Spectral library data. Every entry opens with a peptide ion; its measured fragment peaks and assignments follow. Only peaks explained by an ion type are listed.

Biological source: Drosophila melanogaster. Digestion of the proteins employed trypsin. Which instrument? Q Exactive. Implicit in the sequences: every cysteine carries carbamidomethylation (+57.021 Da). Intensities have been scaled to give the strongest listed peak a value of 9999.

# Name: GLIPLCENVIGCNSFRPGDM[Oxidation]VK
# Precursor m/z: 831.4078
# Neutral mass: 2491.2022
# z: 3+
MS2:
129.102 <640> "y1-H2O";
133.043 <318> "Imm-C(cam)";
143.118 <836> "a2";
147.113 <296> "y1";
171.112 <1021> "b2";
183.149 <2005> "internal IP-CO";
211.144 <893> "internal IP";
284.197 <388> "b3";
371.173 <770> "internal PLC";
393.215 <529> "y3";
404.122 <493> "internal CEN";
500.216 <475> "internal PLCE";
503.192 <572> "internal CENV";
662.317 <361> "y6";
713.327 <1301> "internal PLCENV";
737.010 <1874> "y19+++";
798.380 <564> "y14++";
855.406 <573> "y15++";
919.931 <324> "y16++";
967.944 <574> "y17-CH4SO++";
999.945 <504> "y17++";
1056.485 <606> "y18++";
1105.012 <4038> "y19++";
1383.601 <1855> "y12";
1496.691 <2790> "y13";
1998.882 <3420> "y17";
2209.015 <9999> "y19"
//
Confidence: 99%

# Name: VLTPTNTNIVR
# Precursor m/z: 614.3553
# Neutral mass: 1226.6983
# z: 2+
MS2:
171.113 <663> "internal TP-CO";
175.119 <505> "y1";
185.165 <2754> "a2";
199.107 <1017> "internal TP";
213.159 <1959> "b2";
215.138 <350> "internal LT";
499.775 <177> "y9-NH3++";
602.362 <442> "y5";
716.397 <608> "y6";
817.449 <1216> "y7";
914.505 <9999> "y8";
997.545 <1335> "y9-H2O";
1015.557 <2253> "y9"
//
Confidence: 99%